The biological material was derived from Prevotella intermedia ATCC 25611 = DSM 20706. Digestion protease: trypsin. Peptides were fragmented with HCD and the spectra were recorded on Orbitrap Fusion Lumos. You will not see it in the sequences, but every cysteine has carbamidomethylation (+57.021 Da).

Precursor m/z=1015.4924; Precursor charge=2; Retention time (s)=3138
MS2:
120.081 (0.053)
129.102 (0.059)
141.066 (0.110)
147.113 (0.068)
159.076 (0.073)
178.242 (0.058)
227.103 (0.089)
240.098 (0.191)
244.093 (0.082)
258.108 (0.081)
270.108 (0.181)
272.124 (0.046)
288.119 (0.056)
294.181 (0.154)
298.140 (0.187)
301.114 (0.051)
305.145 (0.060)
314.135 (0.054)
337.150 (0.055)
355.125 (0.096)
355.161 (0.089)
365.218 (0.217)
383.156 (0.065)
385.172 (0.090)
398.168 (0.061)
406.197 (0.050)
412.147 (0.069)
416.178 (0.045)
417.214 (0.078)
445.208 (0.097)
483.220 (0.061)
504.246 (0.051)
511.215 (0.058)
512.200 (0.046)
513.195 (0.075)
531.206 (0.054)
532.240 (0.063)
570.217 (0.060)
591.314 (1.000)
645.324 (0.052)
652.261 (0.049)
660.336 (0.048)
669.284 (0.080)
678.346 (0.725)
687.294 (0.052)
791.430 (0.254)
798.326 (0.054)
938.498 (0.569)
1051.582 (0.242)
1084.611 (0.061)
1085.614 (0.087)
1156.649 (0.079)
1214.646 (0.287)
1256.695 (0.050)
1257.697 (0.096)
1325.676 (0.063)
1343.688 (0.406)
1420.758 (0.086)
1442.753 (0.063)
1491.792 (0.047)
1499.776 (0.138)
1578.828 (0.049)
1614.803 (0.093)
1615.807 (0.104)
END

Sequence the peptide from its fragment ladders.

The precursor ion (m/z 1015.4924, charge 2+) has a neutral mass of 2028.970 Da.

y series, read from the C-terminus, starting from water plus a proton (19.018):
y1 147.113: +128.095 = K
y2 294.181: +147.068 = F
y3 365.218: +71.037 = A
y5 591.314: +226.096 = possibly E + P (order not shown)
y6 678.346: +87.032 = S
y7 791.430: +113.084 = L/I
y8 938.498: +147.068 = F
y9 1051.582: +113.084 = L/I
y10 1214.646: +163.064 = Y
y11 1343.688: +129.042 = E
y12 1442.753: +99.065 = V
y13 1499.776: +57.023 = G
y14 1614.803: +115.027 = D
End of the y ladder to MH+: 415.17 = an open gap

Reading from the N-terminal end, the b series starts at a proton (1.007):
b2 159.076: +158.069 = possibly A + S, or G + T (order not shown)
b3 288.119: +129.043 = E
b4 416.178: +128.059 = Q
b5 531.206: +115.028 = D
b 687.294: +156.088 = possibly R, or G + V (order not shown)

Result: <gap 158.069>EQDGVEYLFLS<gap 226.096>AFK, incomplete where a mass is shown. L is written for L/I.

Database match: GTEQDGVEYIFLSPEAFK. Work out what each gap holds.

GT weighs 158.069, for the gap of 158.069.
PE weighs 226.095, for the gap of 226.096.
The whole peptide comes to 2028.968 Da, against 2028.970 measured.

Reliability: almost certain, 99%
Peaks accounted for:
- 147.113: y1
- 294.181: y2
- 365.218: y3
- 591.314: y5
- 678.346: y6
- 791.430: y7
- 938.498: y8
- 1051.582: y9
- 1214.646: y10
- 1343.688: y11
- 1442.753: y12
- 1499.776: y13
- 1614.803: y14
- 159.076: b2
- 288.119: b3
- 416.178: b4
- 531.206: b5
- 687.294: b7
- 129.102: y1-H2O
- 660.336: y6-H2O
- 1325.676: y11-H2O
- 141.066: b2-H2O
- 270.108: b3-H2O
- 398.168: b4-H2O
- 513.195: b5-H2O
- 570.217: b6-H2O
- 669.284: b7-H2O
- 798.326: b8-H2O
- 227.103: int. PE
- 240.098: int. EQ-H2O
- 244.093: int. QD
- 258.108: int. EQ
- 272.124: int. DGV
- 298.140: int. PEA
- 301.114: int. QDG
- 314.135: int. SPE
- 385.172: int. SPEA
- 406.197: int. EYI
- 445.208: int. PEAF
- 120.081: imm. F
- 1615.807: y14 M+1